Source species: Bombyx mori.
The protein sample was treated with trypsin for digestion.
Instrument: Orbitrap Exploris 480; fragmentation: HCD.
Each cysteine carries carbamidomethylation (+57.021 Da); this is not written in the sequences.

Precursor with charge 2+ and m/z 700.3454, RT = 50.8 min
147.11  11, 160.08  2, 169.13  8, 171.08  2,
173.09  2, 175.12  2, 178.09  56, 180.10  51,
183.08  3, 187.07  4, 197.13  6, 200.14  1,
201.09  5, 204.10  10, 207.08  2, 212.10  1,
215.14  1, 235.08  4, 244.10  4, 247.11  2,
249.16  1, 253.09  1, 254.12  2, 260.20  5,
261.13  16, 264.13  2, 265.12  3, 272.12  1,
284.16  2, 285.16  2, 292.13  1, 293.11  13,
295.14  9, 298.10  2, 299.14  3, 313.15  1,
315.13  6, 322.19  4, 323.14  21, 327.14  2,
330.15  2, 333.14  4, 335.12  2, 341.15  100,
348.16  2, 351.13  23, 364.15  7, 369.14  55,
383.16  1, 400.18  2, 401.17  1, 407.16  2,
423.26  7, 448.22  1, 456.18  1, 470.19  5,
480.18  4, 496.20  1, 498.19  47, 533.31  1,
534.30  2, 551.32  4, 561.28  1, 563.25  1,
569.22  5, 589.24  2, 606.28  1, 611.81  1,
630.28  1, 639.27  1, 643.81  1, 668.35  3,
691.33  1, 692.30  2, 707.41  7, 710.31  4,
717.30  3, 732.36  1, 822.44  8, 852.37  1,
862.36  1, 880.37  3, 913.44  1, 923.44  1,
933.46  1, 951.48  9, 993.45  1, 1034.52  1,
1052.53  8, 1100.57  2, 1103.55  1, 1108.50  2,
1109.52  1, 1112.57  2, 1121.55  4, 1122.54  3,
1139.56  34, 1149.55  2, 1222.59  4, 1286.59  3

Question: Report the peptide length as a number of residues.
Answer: 11 residues in total.

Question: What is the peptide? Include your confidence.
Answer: IM(+15.99)STEDK(+27.99)QYLK
Estimated confidence: 0.90

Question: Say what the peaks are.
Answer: {"y_1": 147.11, "b_2-CH4SO": 197.13, "y_2": 260.20, "b_2": 261.13, "b_3-CH4SO": 284.16, "b_3-H2O": 330.15, "b_3": 348.16, "y_3": 423.26, "y_4-H2O": 533.31, "y_4": 551.32, "y_9-H2O(2+)": 561.28, "precursor-CH4SO(2+)": 668.35, "y_5": 707.41, "y_6": 822.44, "y_7-H2O": 933.46, "y_7": 951.48, "y_8-H2O": 1034.52, "y_8": 1052.53, "y_9-H2O": 1121.55, "y_9-NH3": 1122.54, "y_9": 1139.56, "y_10-CH4SO": 1222.59, "y_10": 1286.59}